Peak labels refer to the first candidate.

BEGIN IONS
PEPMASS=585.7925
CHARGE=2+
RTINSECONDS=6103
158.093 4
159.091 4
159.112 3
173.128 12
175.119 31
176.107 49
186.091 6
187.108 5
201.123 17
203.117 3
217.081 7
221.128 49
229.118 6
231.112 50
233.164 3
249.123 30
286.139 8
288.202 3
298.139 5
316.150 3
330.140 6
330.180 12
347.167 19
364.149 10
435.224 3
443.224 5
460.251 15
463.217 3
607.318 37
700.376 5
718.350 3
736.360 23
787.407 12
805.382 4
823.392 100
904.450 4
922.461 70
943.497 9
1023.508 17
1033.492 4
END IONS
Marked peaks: 175.119 (y1); 347.167 (y3); 460.251 (y4); 607.318 (y5); 736.360 (y6); 823.392 (y7); 922.461 (y8); 1023.508 (y9); 249.123 (b2); 435.224 (b4); 158.093 (y1-NH3); 330.140 (y3-NH3); 443.224 (y4-NH3); 718.350 (y6-H2O); 805.382 (y7-H2O); 904.450 (y8-H2O); 231.112 (b2-H2O); 330.180 (b3-H2O); 221.128 (a2); 159.112 (internal VS-CO); 173.128 (internal TV-CO); 187.108 (internal VS); 201.123 (internal TV); 217.081 (internal SE); 286.139 (internal IGD); 298.139 (internal VSE-H2O); 316.150 (internal VSE); 364.149 (internal SEF); 463.217 (internal VSEF)
Proposed peptides:
* FTVSEFIGDR	confident
PTMs: none | Calculated monoisotopic mass: 1169.5717 Da | Error: -1.1 ppm | Bond coverage: 8 of 9 | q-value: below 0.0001 | From protein: Sodium/solute symporter family protein (SPO1810, Q5LSF8) | Taxon: Ruegeria pomeroyi | Neutral mass: 1169.570 Da | Residues whose order the peaks leave open: G8-D9

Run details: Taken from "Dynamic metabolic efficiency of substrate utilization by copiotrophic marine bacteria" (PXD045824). Organisms in this study: Alteromonas macleodii and Ruegeria pomeroyi DSS-3. Conditions of this sample: strain: DSS-3; material: cells; medium: acetate. The proteins underwent trypsin digestion. Mass spectrometer used: Orbitrap Fusion.